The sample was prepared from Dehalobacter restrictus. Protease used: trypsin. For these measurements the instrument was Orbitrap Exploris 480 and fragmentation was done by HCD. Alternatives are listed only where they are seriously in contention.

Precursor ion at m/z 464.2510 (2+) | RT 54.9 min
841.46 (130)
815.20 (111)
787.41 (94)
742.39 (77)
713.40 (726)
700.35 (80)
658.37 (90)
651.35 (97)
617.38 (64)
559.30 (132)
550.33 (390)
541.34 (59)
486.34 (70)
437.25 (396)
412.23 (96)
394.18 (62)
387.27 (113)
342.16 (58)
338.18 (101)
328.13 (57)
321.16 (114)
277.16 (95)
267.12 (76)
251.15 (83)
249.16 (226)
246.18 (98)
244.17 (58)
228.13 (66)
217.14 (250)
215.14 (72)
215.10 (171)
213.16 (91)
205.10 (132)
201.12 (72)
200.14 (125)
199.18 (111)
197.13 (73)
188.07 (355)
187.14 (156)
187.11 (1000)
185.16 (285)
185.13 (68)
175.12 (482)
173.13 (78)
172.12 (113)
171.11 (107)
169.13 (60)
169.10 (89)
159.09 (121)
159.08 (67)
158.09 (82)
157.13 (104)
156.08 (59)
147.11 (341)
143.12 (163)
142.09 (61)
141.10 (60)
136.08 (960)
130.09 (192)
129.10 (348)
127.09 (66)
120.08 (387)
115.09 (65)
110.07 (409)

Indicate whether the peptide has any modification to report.
No, there is none to report.

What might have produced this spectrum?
{"DVYIVYR": 0.98}

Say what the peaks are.
a2 187.11, Imm-Y 136.08, y5 713.40, y1 175.12, y3 437.25, y4 550.33, b2 215.10, y2-NH3 321.16, y2 338.18, y1-NH3 158.09

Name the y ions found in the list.
y1, y2, y3, y4 and y5.

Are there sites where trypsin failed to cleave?
Zero missed sites.